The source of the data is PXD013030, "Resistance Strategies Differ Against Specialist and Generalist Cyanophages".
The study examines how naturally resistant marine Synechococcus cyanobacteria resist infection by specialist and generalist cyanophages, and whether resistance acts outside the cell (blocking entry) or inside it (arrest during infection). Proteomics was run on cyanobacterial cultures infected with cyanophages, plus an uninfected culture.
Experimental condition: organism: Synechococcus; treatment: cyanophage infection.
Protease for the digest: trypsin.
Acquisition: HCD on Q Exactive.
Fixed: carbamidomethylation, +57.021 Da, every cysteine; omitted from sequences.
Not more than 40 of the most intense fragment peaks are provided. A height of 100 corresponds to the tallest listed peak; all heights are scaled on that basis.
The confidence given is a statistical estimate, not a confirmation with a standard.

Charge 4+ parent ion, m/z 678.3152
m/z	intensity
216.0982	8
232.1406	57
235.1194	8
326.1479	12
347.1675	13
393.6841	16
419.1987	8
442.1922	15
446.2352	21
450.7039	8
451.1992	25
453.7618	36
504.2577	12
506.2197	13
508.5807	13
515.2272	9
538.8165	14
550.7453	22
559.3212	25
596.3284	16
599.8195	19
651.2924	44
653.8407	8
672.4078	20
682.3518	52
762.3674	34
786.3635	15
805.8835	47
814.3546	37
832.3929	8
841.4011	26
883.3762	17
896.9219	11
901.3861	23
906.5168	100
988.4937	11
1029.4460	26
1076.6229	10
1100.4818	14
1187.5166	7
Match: ARFEM(ox)YSQASCGDDGLPHLIVDGR
Chance of being right: 99%
Monoisotopic mass: 2709.2275 Da
Neutral mass: 2709.232 Da
Assigned peaks: 216.0982 is int SQ, 232.1406 is y2, 235.1194 is int PH, 326.1479 is b5++, 347.1675 is y3, 442.1922 is b7-H2O++, 446.2352 is y4, 451.1992 is b7++, 453.7618 is y8++, 504.2577 is b4, 506.2197 is b8-H2O++, 508.5807 is y14+++, 515.2272 is b8++, 538.8165 is y10++, 550.7453 is b9++, 559.3212 is y5, 596.3284 is y11++, 651.2924 is b5, 653.8407 is y12++, 672.4078 is y6, 682.3518 is y13++, 762.3674 is y14++, 786.3635 is a6, 805.8835 is y15++, 814.3546 is b6, 832.3929 is y16-H2O++, 841.4011 is y16++, 883.3762 is b7-H2O, 896.9219 is y17-NH3++, 901.3861 is b7, 906.5168 is y8, 1029.4460 is b8, 1076.6229 is y10, 1100.4818 is b9, 1187.5166 is b10